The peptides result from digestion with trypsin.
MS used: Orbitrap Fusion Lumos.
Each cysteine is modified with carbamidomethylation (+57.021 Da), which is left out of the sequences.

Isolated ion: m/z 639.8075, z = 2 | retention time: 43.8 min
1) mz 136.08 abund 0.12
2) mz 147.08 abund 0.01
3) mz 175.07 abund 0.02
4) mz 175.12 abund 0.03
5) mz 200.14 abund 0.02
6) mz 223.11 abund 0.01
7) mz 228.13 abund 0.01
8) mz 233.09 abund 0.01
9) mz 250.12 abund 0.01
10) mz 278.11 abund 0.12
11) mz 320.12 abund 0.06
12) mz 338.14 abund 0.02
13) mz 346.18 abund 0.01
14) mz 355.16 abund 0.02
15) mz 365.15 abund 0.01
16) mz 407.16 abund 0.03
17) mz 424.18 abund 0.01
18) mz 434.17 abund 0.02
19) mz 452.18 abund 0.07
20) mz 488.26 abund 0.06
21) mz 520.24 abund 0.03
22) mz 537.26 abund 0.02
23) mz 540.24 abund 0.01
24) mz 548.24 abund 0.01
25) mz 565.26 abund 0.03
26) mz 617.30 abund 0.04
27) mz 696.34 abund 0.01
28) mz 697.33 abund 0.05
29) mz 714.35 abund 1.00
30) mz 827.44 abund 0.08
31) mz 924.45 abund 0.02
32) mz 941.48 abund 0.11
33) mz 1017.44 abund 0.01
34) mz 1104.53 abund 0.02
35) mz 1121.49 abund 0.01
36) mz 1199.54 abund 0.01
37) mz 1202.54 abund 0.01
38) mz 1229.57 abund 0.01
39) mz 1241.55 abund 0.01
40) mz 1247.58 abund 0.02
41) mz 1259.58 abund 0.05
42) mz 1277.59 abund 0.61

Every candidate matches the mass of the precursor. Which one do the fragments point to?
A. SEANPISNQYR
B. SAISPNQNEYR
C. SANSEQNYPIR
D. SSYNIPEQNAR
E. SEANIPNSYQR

The answer is D. Matched b and y ions per candidate: 1 for A, 2 for B, 1 for C, 11 for D and 1 for E.

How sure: confident, 99%
Annotated peaks: [(136.08, "imm. Y"), (147.08, "a2"), (175.07, "b2"), (175.12, "y1"), (200.14, "NI-28 internal"), (228.13, "NI internal"), (250.12, "YN-28 internal"), (278.11, "YN internal"), (320.12, "b3-18"), (338.14, "b3"), (355.16, "PEQ internal"), (365.15, "SYN internal"), (424.18, "a4"), (434.17, "b4-18"), (452.18, "b4"), (488.26, "y4"), (537.26, "a5"), (540.24, "PEQNA internal"), (548.24, "b5-17"), (565.26, "b5"), (617.30, "y5"), (696.34, "y6-18"), (697.33, "y6-17"), (714.35, "y6"), (827.44, "y7"), (924.45, "y8-17"), (941.48, "y8"), (1104.53, "y9")]